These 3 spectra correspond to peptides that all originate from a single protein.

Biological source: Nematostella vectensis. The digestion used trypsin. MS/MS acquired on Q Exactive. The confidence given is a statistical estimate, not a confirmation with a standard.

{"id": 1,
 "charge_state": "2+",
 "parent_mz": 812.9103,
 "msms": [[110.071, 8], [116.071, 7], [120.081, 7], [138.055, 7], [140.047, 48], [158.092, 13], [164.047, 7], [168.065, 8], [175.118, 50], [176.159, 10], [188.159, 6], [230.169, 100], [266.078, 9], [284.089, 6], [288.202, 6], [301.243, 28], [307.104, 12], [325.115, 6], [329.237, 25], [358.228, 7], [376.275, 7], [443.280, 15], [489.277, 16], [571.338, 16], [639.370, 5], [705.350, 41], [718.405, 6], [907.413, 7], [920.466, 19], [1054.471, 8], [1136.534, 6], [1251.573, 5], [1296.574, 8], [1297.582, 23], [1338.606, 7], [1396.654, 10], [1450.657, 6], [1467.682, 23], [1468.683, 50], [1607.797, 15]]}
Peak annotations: 120.081: imm(F) | 158.092: y1-17 | 175.118: y1 | 230.169: intact tag | 288.202: y2 | 301.243: a1 | 329.237: b1 | 443.280: b2 | 489.277: y4 | 571.338: b3 | 705.350: y6 | 718.405: b4 | 907.413: y8 | 920.466: b6 | 1054.471: y9 | 1136.534: b8 | 1296.574: y11
Interpretation: (+229.16)-VNQFSDSENSIR (almost certain, 99%)

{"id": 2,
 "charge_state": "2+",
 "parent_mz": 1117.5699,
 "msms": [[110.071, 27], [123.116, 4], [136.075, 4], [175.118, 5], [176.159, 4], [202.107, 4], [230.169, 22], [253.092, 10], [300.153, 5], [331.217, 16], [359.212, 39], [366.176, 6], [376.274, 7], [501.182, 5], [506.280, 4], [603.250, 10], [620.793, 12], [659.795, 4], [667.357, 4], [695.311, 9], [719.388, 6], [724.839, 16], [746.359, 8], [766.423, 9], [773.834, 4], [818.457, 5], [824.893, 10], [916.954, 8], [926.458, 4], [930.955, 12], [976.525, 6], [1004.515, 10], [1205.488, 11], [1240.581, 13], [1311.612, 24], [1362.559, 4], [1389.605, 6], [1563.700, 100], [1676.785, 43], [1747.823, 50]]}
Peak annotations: 110.071: imm(H) | 230.169: intact tag | 253.092: internal-HD | 300.153: internal-DLA | 331.217: a1 | 359.212: b1 | 366.176: internal-HDL | 667.357: b4 | 724.839: b11(2+) | 766.423: b5 | 773.834: b12-17(2+) | 926.458: b6 | 930.955: b15(2+) | 1240.581: b9 | 1311.612: b10 | 1563.700: b12 | 1676.785: b13 | 1747.823: b14
Interpretation: (+229.16)-EPPNVC(+57.02)ENAAHDLAILIE (almost certain, 99%)

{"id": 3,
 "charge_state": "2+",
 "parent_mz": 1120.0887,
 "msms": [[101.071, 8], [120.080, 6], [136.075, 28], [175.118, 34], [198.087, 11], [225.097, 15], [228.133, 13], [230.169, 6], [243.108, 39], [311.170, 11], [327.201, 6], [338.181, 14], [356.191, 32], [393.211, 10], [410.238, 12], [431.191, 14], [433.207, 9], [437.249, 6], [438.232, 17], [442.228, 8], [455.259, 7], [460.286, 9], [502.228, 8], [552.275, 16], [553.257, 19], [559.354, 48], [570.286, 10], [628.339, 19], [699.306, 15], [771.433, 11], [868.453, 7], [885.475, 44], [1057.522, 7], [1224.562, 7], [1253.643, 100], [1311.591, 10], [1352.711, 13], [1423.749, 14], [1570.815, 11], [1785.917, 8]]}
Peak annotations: 101.071: a1 | 120.080: imm(F) | 175.118: y1 | 225.097: b2-18 | 228.133: internal-NL | 243.108: b2 | 327.201: internal-NLV | 338.181: b3-18 | 356.191: b3 | 433.207: internal-DVFA | 437.249: b4-18 | 438.232: b4-17 | 442.228: internal-NLVD | 455.259: b4 | 460.286: y4 | 552.275: b5-18 | 553.257: b5-17 | 559.354: y5 | 570.286: b5 | 771.433: y7 | 868.453: y8-17 | 885.475: y8 | 1057.522: y10 | 1253.643: y12 | 1352.711: y13 | 1423.749: y14 | 1570.815: y15
Interpretation: QNLVDVFAVPVGDNPDVATLR (almost certain, 99%)

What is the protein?
Uncharacterized protein (NEMVEDRAFT_v1g207973, A7S7G4).

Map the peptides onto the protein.
VNQFSDSENSIR (97-108), EPPNVCENAAHDLAILIE (315-332), QNLVDVFAVPVGDNPDVATLR (483-503).

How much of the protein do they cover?
The covered part amounts to 51 of 1221 residues (4%).